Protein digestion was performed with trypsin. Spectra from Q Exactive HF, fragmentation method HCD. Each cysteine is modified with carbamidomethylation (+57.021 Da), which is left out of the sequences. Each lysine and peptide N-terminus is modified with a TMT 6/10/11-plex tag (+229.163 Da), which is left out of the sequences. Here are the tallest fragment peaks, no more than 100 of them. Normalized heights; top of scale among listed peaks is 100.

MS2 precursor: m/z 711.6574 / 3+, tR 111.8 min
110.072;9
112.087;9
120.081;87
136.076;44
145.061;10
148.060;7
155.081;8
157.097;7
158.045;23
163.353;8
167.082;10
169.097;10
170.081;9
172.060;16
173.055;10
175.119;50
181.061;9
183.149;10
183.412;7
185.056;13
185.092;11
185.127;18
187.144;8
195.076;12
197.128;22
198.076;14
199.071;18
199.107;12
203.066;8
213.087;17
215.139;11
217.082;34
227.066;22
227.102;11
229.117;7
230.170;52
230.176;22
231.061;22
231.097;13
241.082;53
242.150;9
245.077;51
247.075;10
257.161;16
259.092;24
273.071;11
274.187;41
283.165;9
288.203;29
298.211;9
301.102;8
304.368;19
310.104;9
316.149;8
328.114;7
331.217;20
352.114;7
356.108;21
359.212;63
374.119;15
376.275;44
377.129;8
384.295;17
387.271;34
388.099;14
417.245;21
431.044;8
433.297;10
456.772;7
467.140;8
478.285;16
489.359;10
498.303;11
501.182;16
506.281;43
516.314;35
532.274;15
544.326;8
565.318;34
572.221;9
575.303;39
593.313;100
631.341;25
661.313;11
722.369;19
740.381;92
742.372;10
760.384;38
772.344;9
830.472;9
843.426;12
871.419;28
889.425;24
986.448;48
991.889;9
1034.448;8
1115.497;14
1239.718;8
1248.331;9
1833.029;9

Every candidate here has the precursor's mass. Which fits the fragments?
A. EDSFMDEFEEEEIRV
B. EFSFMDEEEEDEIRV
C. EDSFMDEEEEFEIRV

The answer is B, EFSFMDEEEEDEIRV.

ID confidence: 99%
Peak assignments: 274.19 -> y2; 387.27 -> y3; 516.31 -> y4; 631.34 -> y5; 760.38 -> y6; 889.43 -> y7; 359.21 -> b1; 506.28 -> b2; 593.31 -> b3; 740.38 -> b4; 871.42 -> b5; 986.45 -> b6; 1115.50 -> b7; 257.16 -> y2-NH3; 498.30 -> y4-H2O; 742.37 -> y6-H2O; 575.30 -> b3-H2O; 722.37 -> b4-H2O; 331.22 -> a1; 478.29 -> a2; 565.32 -> a3; 843.43 -> a5; 217.08 -> internal-DE-CO; 227.07 -> internal-DE-H2O; 231.10 -> internal-EE-CO; 241.08 -> internal-EE-H2O; 245.08 -> internal-DE; 247.08 -> internal-MD; 259.09 -> internal-EE; 356.11 -> internal-DEE-H2O; 374.12 -> internal-DEE; 112.09 -> immonium R-NH3; 120.08 -> immonium F; 230.17 -> cleaved tag